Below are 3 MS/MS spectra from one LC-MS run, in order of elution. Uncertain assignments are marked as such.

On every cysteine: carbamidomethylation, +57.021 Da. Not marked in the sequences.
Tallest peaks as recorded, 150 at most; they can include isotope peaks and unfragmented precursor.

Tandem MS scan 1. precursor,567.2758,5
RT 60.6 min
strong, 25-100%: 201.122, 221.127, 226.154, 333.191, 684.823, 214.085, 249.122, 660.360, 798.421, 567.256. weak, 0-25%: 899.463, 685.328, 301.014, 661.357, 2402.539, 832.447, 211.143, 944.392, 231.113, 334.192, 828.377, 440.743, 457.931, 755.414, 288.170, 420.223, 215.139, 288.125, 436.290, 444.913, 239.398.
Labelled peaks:
mz,ion
201.122,b2
333.191,y2
334.192,y2 M+1
436.290,int(PKPI)
684.823,y12++
685.328,y12++ M+1
798.421,y6
899.463,y7
ID: TVTFM[Oxidation]PKPIFGDNGSGMHTHQSIWK (55%)

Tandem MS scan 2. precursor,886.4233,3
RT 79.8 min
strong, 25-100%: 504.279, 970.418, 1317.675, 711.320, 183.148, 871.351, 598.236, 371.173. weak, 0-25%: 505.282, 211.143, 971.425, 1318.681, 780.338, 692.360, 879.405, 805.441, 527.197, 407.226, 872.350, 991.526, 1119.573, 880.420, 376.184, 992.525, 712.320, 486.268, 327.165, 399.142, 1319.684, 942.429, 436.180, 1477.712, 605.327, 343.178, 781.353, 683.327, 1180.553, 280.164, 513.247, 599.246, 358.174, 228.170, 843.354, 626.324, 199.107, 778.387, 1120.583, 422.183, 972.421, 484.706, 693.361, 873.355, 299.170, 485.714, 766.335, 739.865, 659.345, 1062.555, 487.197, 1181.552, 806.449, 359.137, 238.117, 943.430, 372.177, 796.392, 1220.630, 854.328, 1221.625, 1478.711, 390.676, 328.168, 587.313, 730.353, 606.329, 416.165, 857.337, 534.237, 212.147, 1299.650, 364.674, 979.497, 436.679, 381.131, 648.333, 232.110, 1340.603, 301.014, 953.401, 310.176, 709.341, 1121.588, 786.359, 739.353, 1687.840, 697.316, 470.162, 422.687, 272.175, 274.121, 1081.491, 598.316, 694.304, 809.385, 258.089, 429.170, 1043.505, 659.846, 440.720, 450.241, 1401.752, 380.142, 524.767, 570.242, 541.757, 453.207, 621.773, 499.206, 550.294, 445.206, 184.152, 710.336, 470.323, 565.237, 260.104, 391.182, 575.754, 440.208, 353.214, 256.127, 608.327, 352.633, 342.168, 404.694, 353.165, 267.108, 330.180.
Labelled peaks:
mz,ion
183.148,int(PI-CO)
184.152,int(PI-CO) M+1
199.107,int(PT)
211.143,int(PI)
212.147,int(PI) M+1
232.110,int(CV-CO)
238.117,int(PTG-H2O)
256.127,int(PTG)
258.089,int(CP)
260.104,int(CV)
274.121,int(IC)
310.176,y2
327.165,int(PTGA)
328.168,int(PTGA) M+1
358.174,int(PPY)
359.137,int(CPT)
371.173,int(PIC)
372.177,int(PIC) M+1
381.131,b3-H2O
399.142,b3
407.226,y3
436.180,b7++
436.679,b7++ M+1
450.241,int(HQAI)
486.268,y4-H2O
499.206,a4
504.279,y4
505.282,y4 M+1
513.247,int(PTGAW)
527.197,b4
534.237,b9++
570.242,a5
587.313,y5-H2O
598.236,b5
605.327,y5
606.329,y5 M+1
626.324,int(PTGAWL)
659.345,y12++
659.846,y12++ M+1
683.327,a6
692.360,y6
693.361,y6 M+1
694.304,b6-NH3
711.320,b6
712.320,b6 M+1
730.353,y13-H2O++
739.353,y13++
805.441,y7
806.449,y7 M+1
843.354,a7
854.328,b7-NH3
871.351,b7
872.350,b7 M+1
873.355,b7 M+2
880.420,p-H2O+++
942.429,a8
943.430,a8 M+1
953.401,b8-NH3
970.418,b8
971.425,b8 M+1
972.421,b8 M+2
991.526,y8
992.525,y8 M+1
1062.555,y9
1119.573,y10
1120.583,y10 M+1
1121.588,y10 M+2
1180.553,b10
1181.552,b10 M+1
1220.630,y11
1221.625,y11 M+1
1299.650,y12-H2O
1317.675,y12
1318.681,y12 M+1
1319.684,y12 M+2
1340.603,b11
1477.712,y13
1478.711,y13 M+1
1687.840,y15
ID: CTHQAICVPICPTGAWLSTPPYK (99%)
Precursor mass error: -4.5 ppm; Bonds covered: 19 of 22; Species: Nitrospira moscoviensis

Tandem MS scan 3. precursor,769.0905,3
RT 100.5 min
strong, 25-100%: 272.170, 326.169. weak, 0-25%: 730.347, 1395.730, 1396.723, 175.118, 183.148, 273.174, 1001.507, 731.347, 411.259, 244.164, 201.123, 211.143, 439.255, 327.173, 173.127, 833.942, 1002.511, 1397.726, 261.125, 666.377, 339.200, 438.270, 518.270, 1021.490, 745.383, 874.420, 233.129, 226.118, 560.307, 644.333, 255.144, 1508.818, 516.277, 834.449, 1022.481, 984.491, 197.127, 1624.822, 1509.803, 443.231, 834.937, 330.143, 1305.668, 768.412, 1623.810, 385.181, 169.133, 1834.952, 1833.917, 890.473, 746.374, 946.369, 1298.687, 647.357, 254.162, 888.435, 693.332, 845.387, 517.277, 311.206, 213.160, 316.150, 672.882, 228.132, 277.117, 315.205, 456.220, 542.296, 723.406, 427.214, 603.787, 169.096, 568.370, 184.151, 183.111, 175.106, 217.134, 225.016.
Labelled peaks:
mz,ion
173.127,a2
175.118,y1
183.111,b2-H2O
201.123,b2
226.118,int(PGA)
254.162,y2-H2O
255.144,y2-NH3
272.170,y2
273.174,y2 M+1
326.169,int(PLD)
327.173,int(PLD) M+1
339.200,int(IPGA)
411.259,b4
427.214,int(TPLD)
438.270,int(PGALV)
439.255,int(PLDI)
518.270,int(DVFR)
730.347,int(PDVFRD)
731.347,int(PDVFRD) M+1
833.942,y15++
834.449,y15++ M+1
984.491,y8-NH3
1001.507,y8
1002.511,y8 M+1
ID: VTPLDIPGALVIDPDVFRDPR (90%)
Precursor mass error: +0.8 ppm; Bonds covered: 6 of 20; Species: Nitrospira moscoviensis

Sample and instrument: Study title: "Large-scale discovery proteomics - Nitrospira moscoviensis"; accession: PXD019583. Organism(s): Nitrospira moscoviensis. Conditions of this sample: run type: fraction series; strain: M-1; genome: NZ_CP011801.1; material: cells; medium: NOB mineral salts medium with nitrite; setting: membrane bioreactor, steady state; extract: soluble protein fraction, high pH reversed-phase fractionated; fraction: high pH fraction 7. Digestion was done with trypsin. What were the spectra measured on? Q Exactive.